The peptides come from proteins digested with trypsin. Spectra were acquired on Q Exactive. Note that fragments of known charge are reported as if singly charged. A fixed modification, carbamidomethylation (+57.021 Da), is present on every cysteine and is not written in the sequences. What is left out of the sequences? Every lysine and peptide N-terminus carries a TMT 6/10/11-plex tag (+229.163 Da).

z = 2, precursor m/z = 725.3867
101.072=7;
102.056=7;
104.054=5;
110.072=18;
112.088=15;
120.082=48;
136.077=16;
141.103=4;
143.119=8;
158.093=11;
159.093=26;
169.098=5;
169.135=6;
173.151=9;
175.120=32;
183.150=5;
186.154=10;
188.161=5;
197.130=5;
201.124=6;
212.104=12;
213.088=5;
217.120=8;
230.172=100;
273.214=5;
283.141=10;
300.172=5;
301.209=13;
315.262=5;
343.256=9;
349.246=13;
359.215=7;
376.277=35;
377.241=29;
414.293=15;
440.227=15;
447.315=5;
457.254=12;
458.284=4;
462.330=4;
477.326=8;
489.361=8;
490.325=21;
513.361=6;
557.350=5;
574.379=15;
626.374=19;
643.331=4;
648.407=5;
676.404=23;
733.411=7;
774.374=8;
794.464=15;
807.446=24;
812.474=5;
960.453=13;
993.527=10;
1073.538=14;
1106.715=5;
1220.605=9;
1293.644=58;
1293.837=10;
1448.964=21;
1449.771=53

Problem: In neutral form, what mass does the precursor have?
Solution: Mass (neutral) 1448.759 Da, computed as (m/z − 1.00728) × 2.

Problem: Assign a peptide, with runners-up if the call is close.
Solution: {"FLWMWPNAR": 0.99}

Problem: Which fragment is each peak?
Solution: 175.120: y1; 457.254: y4; 643.331: y5; 774.374: y6; 960.453: y7; 1073.538: y8; 377.241: b1; 490.325: b2; 676.404: b3; 807.446: b4; 993.527: b5; 158.093: y1-17; 440.227: y4-17; 349.246: a1; 462.330: a2; 648.407: a3; 1449.771: parent; 283.141: internal PNA; 104.054: imm. M; 112.088: imm. R-17; 120.082: imm. F; 159.093: imm. W; 230.172: intact tag

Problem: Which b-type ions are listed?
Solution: b1, b2, b3, b4 and b5.

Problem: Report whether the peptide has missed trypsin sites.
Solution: Missed cleavages: none.

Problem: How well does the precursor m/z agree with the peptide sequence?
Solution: Calculation gives m/z 725.3868, hence an error of -0.1 ppm.

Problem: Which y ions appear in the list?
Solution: y1, y4, y5, y6, y7 and y8.